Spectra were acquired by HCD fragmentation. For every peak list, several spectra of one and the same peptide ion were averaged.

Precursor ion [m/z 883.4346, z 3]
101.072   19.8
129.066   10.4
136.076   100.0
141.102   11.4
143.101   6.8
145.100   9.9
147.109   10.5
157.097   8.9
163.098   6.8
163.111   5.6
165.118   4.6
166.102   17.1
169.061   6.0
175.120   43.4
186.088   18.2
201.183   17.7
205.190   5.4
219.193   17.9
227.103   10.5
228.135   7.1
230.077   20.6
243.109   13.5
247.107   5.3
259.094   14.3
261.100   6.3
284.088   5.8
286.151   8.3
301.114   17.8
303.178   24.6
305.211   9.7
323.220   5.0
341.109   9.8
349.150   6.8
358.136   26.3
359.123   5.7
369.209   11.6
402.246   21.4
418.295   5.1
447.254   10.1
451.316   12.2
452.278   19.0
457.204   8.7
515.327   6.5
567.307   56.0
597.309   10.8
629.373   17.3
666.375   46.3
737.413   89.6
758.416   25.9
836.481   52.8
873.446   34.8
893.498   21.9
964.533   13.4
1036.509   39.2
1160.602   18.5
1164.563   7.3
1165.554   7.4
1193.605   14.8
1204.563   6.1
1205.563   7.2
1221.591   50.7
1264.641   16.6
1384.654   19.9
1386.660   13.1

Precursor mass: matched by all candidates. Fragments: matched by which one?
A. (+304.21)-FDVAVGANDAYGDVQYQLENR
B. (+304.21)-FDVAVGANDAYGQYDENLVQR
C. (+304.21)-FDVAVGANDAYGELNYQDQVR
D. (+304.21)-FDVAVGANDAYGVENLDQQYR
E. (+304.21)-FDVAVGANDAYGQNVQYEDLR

(B)
Counting the matched b and y ions gives 13 for A, 20 for B, 14 for C, 13 for D and 14 for E.

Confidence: almost certain, 99%
Peak labels: 101.072: imm(Q) | 129.066: int(GA) | 136.076: imm(Y) | 157.097: int(VG) | 175.120: y1 | 186.088: int(AN) | 228.135: int(NL) | 230.077: int(ND) | 243.109: int(GAN) | 286.151: y2-NH3 | 301.114: int(AND) | 303.178: y2 | 305.211: tag ion | 341.109: int(DEN-H2O) | 349.150: int(YGQ) | 358.136: int(GAND) | 359.123: int(DEN) | 402.246: y3 | 452.278: b1 | 515.327: y4 | 567.307: b2 | 629.373: y5 | 666.375: b3 | 737.413: b4 | 758.416: y6 | 836.481: b5 | 873.446: y7 | 893.498: b6 | 964.533: b7 | 1036.509: y8 | 1164.563: y9 | 1165.554: y9 13C | 1193.605: b9 | 1204.563: y10-NH3 | 1205.563: y10-NH3 13C | 1221.591: y10 | 1264.641: b10 | 1384.654: y11